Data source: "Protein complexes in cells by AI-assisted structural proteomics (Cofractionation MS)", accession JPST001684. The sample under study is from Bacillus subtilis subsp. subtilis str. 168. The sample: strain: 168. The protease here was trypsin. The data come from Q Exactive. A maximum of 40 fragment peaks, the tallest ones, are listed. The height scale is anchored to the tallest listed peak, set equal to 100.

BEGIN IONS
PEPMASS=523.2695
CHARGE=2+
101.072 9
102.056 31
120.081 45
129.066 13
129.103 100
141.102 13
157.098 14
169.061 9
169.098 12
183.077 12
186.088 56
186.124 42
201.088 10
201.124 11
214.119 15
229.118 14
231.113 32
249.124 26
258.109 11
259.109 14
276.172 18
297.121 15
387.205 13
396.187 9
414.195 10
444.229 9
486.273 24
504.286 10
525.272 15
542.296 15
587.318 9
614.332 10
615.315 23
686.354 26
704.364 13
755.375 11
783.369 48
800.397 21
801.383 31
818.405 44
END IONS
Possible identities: unknown